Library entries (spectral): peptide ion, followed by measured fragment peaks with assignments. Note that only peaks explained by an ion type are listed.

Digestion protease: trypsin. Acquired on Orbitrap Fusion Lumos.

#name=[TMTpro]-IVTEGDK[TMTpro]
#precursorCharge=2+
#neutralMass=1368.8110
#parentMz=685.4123
x:305.214 | int:37 | assignment:intact tag
x:390.303 | int:40 | assignment:a1
x:418.298 | int:100 | assignment:b1
x:451.320 | int:63 | assignment:y1
x:489.369 | int:9 | assignment:a2
x:517.367 | int:61 | assignment:b2
x:618.415 | int:19 | assignment:b3
x:623.368 | int:38 | assignment:y3
x:676.408 | int:10 | assignment:p-H2O^2+
x:747.456 | int:35 | assignment:b4
x:752.410 | int:26 | assignment:y4
x:853.456 | int:49 | assignment:y5
x:919.502 | int:44 | assignment:b6
x:952.527 | int:60 | assignment:y6
$$$$
Certainty: confident

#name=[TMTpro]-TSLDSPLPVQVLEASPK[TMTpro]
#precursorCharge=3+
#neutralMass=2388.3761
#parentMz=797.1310
x:325.187 | int:54 | assignment:int. PVQ
x:424.256 | int:15 | assignment:int. PVQV
x:451.320 | int:28 | assignment:y1
x:548.372 | int:90 | assignment:y2
x:635.406 | int:33 | assignment:y3
x:706.439 | int:18 | assignment:y4
x:721.406 | int:38 | assignment:b4
x:790.428 | int:11 | assignment:b5-H2O
x:808.437 | int:35 | assignment:b5
x:835.487 | int:18 | assignment:y5
x:948.571 | int:13 | assignment:y6
x:990.576 | int:13 | assignment:a7
x:1018.573 | int:100 | assignment:b7
x:1214.693 | int:9 | assignment:b9
x:1215.697 | int:9 | assignment:b9 iso1
$$$$
Certainty: confident

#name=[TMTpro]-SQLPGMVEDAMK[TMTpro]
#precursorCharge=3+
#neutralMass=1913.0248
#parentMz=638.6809
x:155.081 | int:12 | assignment:int. PG
x:286.121 | int:13 | assignment:int. PGM
x:305.214 | int:7 | assignment:intact tag
x:344.144 | int:7 | assignment:int. VED
x:385.189 | int:7 | assignment:int. PGMV
x:392.247 | int:6 | assignment:b1
x:451.320 | int:59 | assignment:y1
x:502.295 | int:5 | assignment:b2-H2O
x:514.232 | int:6 | assignment:int. PGMVE
x:520.305 | int:44 | assignment:b2
x:582.360 | int:48 | assignment:y2
x:605.394 | int:16 | assignment:a3
x:629.259 | int:17 | assignment:int. PGMVED
x:633.388 | int:100 | assignment:b3
x:653.397 | int:24 | assignment:y3
x:768.423 | int:24 | assignment:y4
x:787.462 | int:66 | assignment:b5
x:879.453 | int:6 | assignment:y5-H2O
x:890.506 | int:9 | assignment:a6
x:897.465 | int:18 | assignment:y5
x:918.501 | int:36 | assignment:b6
x:996.536 | int:5 | assignment:y6
x:1017.574 | int:4 | assignment:b7
$$$$
Certainty: confident

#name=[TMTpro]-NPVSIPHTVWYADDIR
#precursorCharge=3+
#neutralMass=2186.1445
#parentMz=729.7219
x:175.119 | int:17 | assignment:y1
x:207.123 | int:12 | assignment:int. PH-CO
x:235.118 | int:44 | assignment:int. PH
x:288.202 | int:100 | assignment:y2
x:318.155 | int:10 | assignment:int. PHT-H2O
x:336.166 | int:8 | assignment:int. PHT
x:403.229 | int:17 | assignment:y3
x:419.257 | int:76 | assignment:b1
x:525.306 | int:18 | assignment:b7^2+
x:566.824 | int:17 | assignment:b8-H2O^2+
x:575.830 | int:16 | assignment:b8^2+
x:615.377 | int:25 | assignment:b3
x:616.358 | int:14 | assignment:b9-H2O^2+
x:629.302 | int:12 | assignment:y10-H2O^2+
x:677.828 | int:9 | assignment:y11-H2O^2+
x:684.399 | int:52 | assignment:b4-H2O
x:702.410 | int:72 | assignment:b4
x:752.356 | int:18 | assignment:y6
x:787.498 | int:15 | assignment:a5
x:797.483 | int:38 | assignment:b5-H2O
x:815.494 | int:52 | assignment:b5
x:938.434 | int:45 | assignment:y7
x:1037.503 | int:33 | assignment:y8
x:1120.536 | int:12 | assignment:y9-H2O
x:1138.550 | int:53 | assignment:y9
x:1275.611 | int:17 | assignment:y10
x:1354.650 | int:7 | assignment:y11-H2O
x:1372.661 | int:44 | assignment:y11
$$$$
Certainty: confident

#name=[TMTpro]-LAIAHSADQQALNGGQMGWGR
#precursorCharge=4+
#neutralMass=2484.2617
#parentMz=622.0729
x:232.140 | int:11 | assignment:y2
x:305.214 | int:8 | assignment:intact tag
x:405.762 | int:14 | assignment:b5^2+
x:418.300 | int:14 | assignment:b1
x:449.277 | int:23 | assignment:b6^2+
x:475.241 | int:39 | assignment:y4
x:475.791 | int:14 | assignment:b7-H2O^2+
x:484.797 | int:14 | assignment:b7^2+
x:489.336 | int:17 | assignment:b2
x:542.308 | int:100 | assignment:b8^2+
x:597.333 | int:9 | assignment:b9-H2O^2+
x:606.280 | int:32 | assignment:y5
x:606.339 | int:70 | assignment:b9^2+
x:670.367 | int:77 | assignment:b10^2+
x:673.457 | int:29 | assignment:b4
x:705.886 | int:68 | assignment:b11^2+
x:734.341 | int:12 | assignment:y6
x:762.429 | int:7 | assignment:b12^2+
x:791.361 | int:12 | assignment:y7
x:810.520 | int:12 | assignment:b5
x:848.379 | int:41 | assignment:y8
x:945.398 | int:16 | assignment:y9-NH3
x:962.425 | int:60 | assignment:y9
x:1075.509 | int:12 | assignment:y10
$$$$
Certainty: confident

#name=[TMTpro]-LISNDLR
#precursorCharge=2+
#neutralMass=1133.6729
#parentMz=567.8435
x:175.119 | int:21 | assignment:y1
x:271.176 | int:7 | assignment:y2-NH3
x:288.202 | int:100 | assignment:y2
x:305.214 | int:11 | assignment:intact tag
x:317.109 | int:3 | assignment:int. SND
x:390.304 | int:5 | assignment:a1
x:418.298 | int:19 | assignment:b1
x:531.382 | int:13 | assignment:b2
x:604.304 | int:3 | assignment:y5
x:618.412 | int:4 | assignment:b3
x:732.459 | int:3 | assignment:b4
x:847.484 | int:40 | assignment:b5
$$$$
Certainty: confident